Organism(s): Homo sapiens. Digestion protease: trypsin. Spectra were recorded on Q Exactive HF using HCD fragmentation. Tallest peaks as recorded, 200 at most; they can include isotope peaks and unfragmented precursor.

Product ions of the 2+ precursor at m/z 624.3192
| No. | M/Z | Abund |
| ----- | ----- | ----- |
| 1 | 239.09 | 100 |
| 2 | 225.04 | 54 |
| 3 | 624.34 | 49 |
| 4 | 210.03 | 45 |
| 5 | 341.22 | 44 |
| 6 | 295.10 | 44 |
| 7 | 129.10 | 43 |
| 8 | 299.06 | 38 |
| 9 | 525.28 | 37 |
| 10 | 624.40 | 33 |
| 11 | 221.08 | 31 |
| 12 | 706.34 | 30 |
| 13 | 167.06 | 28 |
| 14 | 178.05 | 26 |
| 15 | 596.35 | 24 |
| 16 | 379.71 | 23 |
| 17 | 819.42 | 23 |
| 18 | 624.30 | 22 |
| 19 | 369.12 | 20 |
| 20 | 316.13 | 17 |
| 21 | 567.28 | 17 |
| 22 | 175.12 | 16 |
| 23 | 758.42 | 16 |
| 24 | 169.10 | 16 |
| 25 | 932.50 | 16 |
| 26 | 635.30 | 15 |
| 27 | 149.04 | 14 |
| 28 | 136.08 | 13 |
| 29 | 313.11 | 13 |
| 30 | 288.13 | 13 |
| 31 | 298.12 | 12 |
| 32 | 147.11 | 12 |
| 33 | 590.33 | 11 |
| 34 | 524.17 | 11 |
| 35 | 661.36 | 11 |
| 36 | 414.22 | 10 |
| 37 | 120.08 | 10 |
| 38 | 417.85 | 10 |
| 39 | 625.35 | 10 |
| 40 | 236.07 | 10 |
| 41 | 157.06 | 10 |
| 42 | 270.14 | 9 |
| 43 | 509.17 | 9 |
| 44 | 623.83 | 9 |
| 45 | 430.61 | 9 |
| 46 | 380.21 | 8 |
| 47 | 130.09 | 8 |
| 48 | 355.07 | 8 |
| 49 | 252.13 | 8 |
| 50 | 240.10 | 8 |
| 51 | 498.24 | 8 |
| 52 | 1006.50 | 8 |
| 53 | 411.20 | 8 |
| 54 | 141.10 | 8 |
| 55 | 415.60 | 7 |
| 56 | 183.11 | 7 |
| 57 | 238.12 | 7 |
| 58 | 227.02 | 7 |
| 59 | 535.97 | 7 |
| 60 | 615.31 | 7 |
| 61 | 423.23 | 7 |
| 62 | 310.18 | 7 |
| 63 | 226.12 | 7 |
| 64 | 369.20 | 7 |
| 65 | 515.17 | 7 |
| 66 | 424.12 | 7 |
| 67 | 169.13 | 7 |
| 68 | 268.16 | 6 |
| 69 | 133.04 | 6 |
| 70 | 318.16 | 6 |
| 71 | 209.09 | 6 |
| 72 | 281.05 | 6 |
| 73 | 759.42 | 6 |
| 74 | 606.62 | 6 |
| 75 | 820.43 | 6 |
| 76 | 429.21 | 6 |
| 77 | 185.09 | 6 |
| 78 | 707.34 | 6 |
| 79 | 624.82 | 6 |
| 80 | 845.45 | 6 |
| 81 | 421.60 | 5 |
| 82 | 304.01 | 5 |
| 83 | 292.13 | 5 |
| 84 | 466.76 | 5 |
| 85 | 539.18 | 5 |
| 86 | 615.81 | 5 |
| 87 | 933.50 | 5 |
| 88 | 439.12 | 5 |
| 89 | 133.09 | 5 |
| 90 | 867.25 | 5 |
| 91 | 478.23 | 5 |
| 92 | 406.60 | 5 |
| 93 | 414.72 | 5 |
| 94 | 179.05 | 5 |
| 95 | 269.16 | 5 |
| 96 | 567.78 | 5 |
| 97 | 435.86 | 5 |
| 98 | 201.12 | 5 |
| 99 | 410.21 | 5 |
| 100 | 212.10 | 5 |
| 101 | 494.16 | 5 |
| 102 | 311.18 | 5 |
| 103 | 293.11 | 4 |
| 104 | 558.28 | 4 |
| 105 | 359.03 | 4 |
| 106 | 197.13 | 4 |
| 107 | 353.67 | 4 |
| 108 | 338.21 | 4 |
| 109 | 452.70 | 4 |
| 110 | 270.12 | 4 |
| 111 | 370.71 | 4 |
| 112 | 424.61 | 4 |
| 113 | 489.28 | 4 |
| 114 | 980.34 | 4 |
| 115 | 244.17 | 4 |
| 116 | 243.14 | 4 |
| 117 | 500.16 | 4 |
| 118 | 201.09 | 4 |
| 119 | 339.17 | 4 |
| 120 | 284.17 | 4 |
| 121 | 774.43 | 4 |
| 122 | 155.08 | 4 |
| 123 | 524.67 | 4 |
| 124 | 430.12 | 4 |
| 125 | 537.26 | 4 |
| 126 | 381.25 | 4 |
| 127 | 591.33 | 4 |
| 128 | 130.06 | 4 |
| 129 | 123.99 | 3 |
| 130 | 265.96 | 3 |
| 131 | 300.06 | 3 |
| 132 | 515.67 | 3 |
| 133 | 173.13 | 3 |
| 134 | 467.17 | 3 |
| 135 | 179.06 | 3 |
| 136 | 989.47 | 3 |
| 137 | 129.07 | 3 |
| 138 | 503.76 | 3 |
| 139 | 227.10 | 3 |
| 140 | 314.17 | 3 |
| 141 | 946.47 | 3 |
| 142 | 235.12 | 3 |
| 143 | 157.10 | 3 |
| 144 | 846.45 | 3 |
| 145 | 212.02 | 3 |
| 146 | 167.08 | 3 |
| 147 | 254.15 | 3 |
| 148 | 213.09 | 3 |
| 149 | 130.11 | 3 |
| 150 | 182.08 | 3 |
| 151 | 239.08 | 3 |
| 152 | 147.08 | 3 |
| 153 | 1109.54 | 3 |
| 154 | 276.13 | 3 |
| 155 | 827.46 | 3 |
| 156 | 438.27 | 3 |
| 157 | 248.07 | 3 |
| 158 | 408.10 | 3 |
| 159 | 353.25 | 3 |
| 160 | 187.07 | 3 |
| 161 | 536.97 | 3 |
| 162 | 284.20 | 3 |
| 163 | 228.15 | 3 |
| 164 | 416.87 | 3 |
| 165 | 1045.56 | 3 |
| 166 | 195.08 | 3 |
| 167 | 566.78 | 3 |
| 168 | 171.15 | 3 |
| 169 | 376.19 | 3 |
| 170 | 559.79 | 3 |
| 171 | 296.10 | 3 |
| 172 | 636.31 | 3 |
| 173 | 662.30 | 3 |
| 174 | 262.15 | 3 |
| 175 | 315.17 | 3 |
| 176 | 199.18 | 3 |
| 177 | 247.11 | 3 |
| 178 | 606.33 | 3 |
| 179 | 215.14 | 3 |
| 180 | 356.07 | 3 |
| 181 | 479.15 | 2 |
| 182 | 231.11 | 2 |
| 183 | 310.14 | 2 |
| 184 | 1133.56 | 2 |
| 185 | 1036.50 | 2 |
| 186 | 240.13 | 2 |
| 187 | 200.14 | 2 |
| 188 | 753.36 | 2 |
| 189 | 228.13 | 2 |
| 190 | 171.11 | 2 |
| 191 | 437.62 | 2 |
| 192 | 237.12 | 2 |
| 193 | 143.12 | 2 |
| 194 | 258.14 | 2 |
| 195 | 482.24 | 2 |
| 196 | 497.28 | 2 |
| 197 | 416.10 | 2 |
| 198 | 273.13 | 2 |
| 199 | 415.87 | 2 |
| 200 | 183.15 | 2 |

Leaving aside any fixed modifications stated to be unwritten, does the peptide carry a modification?
No, nothing to report.

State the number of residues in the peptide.
Residue count: 10.

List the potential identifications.
EWLLAHEGHR - 99%

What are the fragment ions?
175.12	y1
369.20	y3
498.24	y4
635.30	y5
318.16	y5++
706.34	y6
353.67	y6++
819.42	y7
410.21	y7++
932.50	y8
466.76	y8++
559.79	y9++
316.13	b2
429.21	b3
537.26	b9++
298.12	b2-H2O
411.20	b3-H2O
288.13	a2
615.31	parent-H2O++
615.81	parent-H2O++ 13C
636.31	y5 13C
707.34	y6 13C
820.43	y7 13C

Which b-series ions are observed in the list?
b2, b3 and b9.

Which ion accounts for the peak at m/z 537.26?
m/z 537.26: b9++, the first 9 residues (EWLLAHEGH), charge 2+.